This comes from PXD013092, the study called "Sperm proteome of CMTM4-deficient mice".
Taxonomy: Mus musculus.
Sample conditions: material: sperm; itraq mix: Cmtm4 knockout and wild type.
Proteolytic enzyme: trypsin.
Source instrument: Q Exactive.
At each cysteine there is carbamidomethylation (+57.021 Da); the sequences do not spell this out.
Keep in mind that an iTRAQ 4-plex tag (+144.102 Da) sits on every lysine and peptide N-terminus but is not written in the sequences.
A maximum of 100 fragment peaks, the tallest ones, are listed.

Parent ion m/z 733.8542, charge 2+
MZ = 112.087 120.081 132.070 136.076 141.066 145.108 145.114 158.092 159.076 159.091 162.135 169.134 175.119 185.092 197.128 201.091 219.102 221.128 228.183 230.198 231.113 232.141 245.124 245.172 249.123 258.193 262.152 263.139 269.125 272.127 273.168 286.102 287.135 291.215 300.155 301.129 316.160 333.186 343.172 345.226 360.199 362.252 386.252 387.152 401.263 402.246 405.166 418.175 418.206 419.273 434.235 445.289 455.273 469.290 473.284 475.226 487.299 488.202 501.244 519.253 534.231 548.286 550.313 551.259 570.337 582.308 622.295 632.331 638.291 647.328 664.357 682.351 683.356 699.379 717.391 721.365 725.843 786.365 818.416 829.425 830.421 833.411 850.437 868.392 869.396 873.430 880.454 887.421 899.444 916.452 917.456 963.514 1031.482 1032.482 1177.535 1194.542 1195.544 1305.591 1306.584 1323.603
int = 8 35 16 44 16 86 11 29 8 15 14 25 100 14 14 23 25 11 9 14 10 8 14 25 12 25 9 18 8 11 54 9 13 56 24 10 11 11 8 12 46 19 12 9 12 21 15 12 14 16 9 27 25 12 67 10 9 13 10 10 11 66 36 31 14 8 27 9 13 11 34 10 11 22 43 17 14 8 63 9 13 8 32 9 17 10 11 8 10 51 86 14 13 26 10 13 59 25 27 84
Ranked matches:
* QYDSFTFTASR | 0.99
Modified residues: only the fixed ones | Chemical formula: C63[13C]3H95N16[15N]O21 | Calculated monoisotopic mass: 1465.6959 Da | Precursor error: -1.4 ppm | Bonds covered: 9 of 10 | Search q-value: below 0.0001 | Protein: Transmembrane emp24 domain-containing protein 7 (Tmed7, D3YZZ5) | Location: 92-102
Explained peaks: y1+ (175.119), intact tag (145.108), b1+ (273.168), y8+ (916.452), imm. Y (136.076), imm. F (120.081), b3+ (551.259), y1-NH3+ (158.092), a1+ (245.172), y2-NH3+ (245.124), y9+ (1031.482), b4+ (638.291), y10+ (1194.542), b3-NH3+ (534.231), y3+ (333.186), y3-NH3+ (316.160), y6+ (682.351), y7+ (829.425), b6-H2O+ (868.392), y4+ (434.235), y2+ (262.152), imm. R-NH3 (112.087)